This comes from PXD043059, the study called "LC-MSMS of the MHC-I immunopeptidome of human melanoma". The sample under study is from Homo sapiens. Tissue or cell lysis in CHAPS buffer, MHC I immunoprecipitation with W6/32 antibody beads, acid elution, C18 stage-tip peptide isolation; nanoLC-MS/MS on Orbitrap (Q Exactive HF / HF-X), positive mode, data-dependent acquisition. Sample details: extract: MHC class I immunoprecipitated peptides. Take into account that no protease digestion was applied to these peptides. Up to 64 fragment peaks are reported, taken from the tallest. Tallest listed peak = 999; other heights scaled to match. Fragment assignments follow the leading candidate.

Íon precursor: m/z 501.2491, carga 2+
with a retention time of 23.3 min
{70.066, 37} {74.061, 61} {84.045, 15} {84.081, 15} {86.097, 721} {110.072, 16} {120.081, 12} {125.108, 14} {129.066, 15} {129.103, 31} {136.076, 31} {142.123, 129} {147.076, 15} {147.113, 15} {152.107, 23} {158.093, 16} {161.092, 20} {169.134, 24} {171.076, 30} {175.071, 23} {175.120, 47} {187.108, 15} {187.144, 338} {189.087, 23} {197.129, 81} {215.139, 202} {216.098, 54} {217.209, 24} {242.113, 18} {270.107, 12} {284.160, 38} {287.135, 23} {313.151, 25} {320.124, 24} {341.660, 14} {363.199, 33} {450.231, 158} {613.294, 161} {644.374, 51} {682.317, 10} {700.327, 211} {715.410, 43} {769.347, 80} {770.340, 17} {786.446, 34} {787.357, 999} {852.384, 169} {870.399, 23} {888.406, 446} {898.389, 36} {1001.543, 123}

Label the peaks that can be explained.
y1 at 175.120; y3 at 363.199; y4 at 450.231; y5 at 613.294; y6 at 700.327; y7 at 787.357; y8 at 888.406; b2 at 215.139; y1-NH3 at 158.093; y6-H2O at 682.317; y6-H2O^2+ at 341.660; y7-H2O at 769.347; y8-H2O at 870.399; b2-H2O at 197.129; b3-H2O at 284.160; a2 at 187.144; int. SS-CO at 147.076; int. TS-CO at 161.092; int. TS-H2O at 171.076; int. SS at 175.071; int. TS at 189.087; imm. T at 74.061; imm. L/I at 86.097; imm. Y at 136.076

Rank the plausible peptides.
ITSSYSSTR
Confidence: 0.99

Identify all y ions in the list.
y1, y3, y4, y5, y6, y7 and y8.